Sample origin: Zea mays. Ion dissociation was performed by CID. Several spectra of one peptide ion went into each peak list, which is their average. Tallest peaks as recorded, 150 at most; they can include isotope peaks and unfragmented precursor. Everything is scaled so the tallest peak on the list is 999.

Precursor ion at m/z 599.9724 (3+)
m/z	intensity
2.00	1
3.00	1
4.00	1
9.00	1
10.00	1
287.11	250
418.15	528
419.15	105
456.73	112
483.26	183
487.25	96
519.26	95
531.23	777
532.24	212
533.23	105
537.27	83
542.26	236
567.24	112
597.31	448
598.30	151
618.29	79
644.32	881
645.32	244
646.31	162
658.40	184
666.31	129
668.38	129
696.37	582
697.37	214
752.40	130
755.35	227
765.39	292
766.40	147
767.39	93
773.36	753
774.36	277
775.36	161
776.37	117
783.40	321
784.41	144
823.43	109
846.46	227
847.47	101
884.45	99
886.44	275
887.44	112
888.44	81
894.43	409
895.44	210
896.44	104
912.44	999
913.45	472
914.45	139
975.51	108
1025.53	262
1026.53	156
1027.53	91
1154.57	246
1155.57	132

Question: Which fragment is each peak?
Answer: y2 +MH = 287.11, y3 +M = 418.15, y4 +L = 531.23, y5 +L = 644.32, y6 +E = 773.36, y7 +L = 886.44, b4 = 483.26, b5 +N = 597.31, b6 +V = 696.37, b7 +S = 783.40, b8 +E = 912.44, b8²⁺ = 456.73, b9 +L = 1025.53, b10 +E = 1154.57, y6-H2O = 755.35, b7-H2O = 765.39, b8-H2O = 894.43, a6 = 668.38, a8 = 884.45, internal ELLM = 487.25, y3 13C = 419.15, y4 13C = 532.24, y4 13C2 = 533.23, b5 13C = 598.30, y5 13C = 645.32, y5 13C2 = 646.31, b6 13C = 697.37, b7-H2O 13C = 766.40, b7-H2O 13C2 = 767.39, y6 13C = 774.36, y6 13C2 = 775.36, y6 13C3 = 776.37, b7 13C = 784.41, y7 13C = 887.44, y7 13C2 = 888.44, b8-H2O 13C = 895.44, b8-H2O 13C2 = 896.44, b8 13C = 913.45, b8 13C2 = 914.45, b9 13C = 1026.53, b9 13C2 = 1027.53, b10 13C = 1155.57

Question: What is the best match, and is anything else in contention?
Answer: FVVHNVSELELLMMH (99%)

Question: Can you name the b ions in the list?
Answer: b4, b5, b6, b7, b8, b9 and b10.

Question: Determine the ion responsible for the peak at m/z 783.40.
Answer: m/z 783.40 is labelled b7, which refers to the first 7 residues (FVVHNVS), charge 1+.

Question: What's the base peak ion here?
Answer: At m/z 912.44 the ion is b8, which denotes the first 8 residues (FVVHNVSE), charge 1+.

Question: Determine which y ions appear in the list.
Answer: y2, y3, y4, y5, y6 and y7.